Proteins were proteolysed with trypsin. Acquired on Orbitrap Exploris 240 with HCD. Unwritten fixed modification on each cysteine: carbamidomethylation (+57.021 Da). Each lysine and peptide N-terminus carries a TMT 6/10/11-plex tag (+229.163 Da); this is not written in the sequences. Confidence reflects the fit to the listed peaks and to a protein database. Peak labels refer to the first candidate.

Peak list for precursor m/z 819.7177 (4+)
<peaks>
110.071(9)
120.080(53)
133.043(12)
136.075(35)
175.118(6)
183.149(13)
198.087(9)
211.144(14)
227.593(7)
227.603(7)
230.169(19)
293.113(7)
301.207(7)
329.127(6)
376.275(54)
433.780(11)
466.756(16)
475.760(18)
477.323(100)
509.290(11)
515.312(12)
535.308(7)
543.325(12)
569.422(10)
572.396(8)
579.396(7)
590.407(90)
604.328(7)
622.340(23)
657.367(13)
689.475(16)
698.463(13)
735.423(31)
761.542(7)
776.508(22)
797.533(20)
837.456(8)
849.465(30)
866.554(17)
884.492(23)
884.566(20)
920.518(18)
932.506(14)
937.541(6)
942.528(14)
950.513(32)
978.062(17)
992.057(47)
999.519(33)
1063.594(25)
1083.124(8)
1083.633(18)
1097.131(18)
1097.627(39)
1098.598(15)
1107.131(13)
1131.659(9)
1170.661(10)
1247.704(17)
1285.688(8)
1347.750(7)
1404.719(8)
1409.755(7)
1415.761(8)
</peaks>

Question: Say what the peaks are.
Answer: 477.323 (y2) | 590.407 (y3) | 376.275 (y1) | 120.080 (immonium F) | 992.057 (b16++) | 1097.627 (b18++ M+1) | 950.513 (b7) | 735.423 (b5) | 849.465 (b6) | 1063.594 (b8) | 622.340 (b4) | 776.508 (y5) | 230.169 (intact tag) | 1097.131 (b18++) | 689.475 (y4) | 932.506 (b7-H2O) | 211.144 (int(LP)) | 942.528 (b15++) | 1107.131 (y17++) | 183.149 (int(LP-CO)) | 133.043 (immonium C(cam)) | 1170.661 (b19++) | 837.456 (b13++) | 1285.688 (b21-NH3++) | 572.396 (y3-H2O) | 1404.719 (b11) | 535.308 (b3) | 604.328 (b4-H2O) | 301.207 (b1)

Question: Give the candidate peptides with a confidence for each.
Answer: AFSSLNTLPEDLRPIVPLFCSVLTK (firm)